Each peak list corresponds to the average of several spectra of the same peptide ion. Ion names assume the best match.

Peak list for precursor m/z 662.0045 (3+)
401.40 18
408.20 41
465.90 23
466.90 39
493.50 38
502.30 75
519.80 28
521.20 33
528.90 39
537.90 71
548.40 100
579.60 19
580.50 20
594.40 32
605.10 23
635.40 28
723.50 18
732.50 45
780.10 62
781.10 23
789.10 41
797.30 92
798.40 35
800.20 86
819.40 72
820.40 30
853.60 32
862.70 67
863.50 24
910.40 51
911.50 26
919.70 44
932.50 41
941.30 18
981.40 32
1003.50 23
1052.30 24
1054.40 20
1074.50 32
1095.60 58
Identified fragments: 408.20 -> y3; 521.20 -> y4; 797.30 -> y6; 910.40 -> y7; 981.40 -> y8; 800.20 -> y14²⁺; 819.40 -> b7; 932.50 -> b8; 466.90 -> b8²⁺; 1003.50 -> b9; 502.30 -> b9²⁺; 1074.50 -> b10; 537.90 -> b10²⁺; 594.40 -> b11²⁺; 732.50 -> b13²⁺; 789.10 -> b14²⁺; 862.70 -> b15²⁺; 919.70 -> b16²⁺; 723.50 -> b13-H2O²⁺; 798.40 -> y6 13C; 820.40 -> b7 13C; 911.50 -> y7 13C
Candidates, best first:
1. RQTFNTAIAAIM[+15.9949]ELM[+15.9949]NK	0.99
Modified residues: oxidation on M12 and oxidation on M15
Formula: C84H142N24O27S2
Backbone bonds with an ion: 10 of 16
Taxon: Escherichia coli

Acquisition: The sample originates from Escherichia coli. Tandem mass spectra were obtained by CID. MS2 resolution: low (0.5 m/z tolerance).